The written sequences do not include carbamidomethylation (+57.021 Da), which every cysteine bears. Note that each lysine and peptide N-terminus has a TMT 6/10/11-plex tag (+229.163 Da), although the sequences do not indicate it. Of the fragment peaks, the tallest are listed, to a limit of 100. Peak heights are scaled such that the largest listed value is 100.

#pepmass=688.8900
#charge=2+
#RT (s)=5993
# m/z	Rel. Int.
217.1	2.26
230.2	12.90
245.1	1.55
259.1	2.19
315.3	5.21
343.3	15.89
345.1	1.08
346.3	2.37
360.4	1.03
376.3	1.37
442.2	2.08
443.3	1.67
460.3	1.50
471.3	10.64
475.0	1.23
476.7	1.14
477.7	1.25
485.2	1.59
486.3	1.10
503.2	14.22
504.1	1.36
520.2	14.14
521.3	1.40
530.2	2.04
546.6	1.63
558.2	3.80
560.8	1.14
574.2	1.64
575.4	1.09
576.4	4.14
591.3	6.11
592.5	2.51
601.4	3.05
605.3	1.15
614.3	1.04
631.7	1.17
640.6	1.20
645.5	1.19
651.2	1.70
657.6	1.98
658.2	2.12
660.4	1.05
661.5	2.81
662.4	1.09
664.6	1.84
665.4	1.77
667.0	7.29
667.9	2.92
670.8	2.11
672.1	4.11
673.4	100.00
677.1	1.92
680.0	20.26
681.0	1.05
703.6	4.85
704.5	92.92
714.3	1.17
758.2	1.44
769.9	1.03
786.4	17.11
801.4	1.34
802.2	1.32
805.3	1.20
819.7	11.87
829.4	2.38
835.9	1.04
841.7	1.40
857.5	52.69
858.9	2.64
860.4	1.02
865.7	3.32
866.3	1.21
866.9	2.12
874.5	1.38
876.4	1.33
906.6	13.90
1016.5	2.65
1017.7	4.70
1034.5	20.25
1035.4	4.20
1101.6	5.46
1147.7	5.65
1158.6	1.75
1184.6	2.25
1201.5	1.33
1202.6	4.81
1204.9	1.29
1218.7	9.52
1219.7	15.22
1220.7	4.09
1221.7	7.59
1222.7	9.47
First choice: LQSDLAPFTR, confident, 99%
Mods: only the fixed ones; Chemical formula: C59[13C]4H102N15[15N]O18; Calculated monoisotopic mass: 1375.7663 Da; Precursor error: -0.6 ppm; Intensity explained: 68%; Cleavages seen: 8 of 9; Protein: Membrane-associated apoptosis protein (PAPYR_1946, A0ABQ8UUG7); Precursor neutral mass: 1375.765 Da; Stretches of unproven order: P7-F8
Marked peaks: [(259.1, "y2-NH3"), (315.3, "a1"), (343.3, "b1"), (471.3, "b2"), (503.2, "y4-NH3"), (504.1, "y4-NH3 iso1"), (520.2, "y4"), (521.3, "y4 iso1"), (558.2, "b3"), (591.3, "y5"), (673.4, "b4"), (680.0, "p-H2O^2"), (704.5, "y6"), (786.4, "b5"), (829.4, "a6"), (857.5, "b6"), (906.6, "y8"), (1016.5, "y9-H2O"), (1034.5, "y9"), (1035.4, "y9 iso1"), (1101.6, "b8"), (1184.6, "b9-H2O"), (1202.6, "b9")]

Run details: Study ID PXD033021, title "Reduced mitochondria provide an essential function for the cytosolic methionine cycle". Taxonomy: Paratrimastix pyriformis. Experimental condition: material: cells; tmt channels: differential centrifugation subcellular fractions (LOPIT). Digestion protease: trypsin. Acquisition: CID on Orbitrap Fusion. Fragment masses are of low resolution, good to about 0.5 m/z.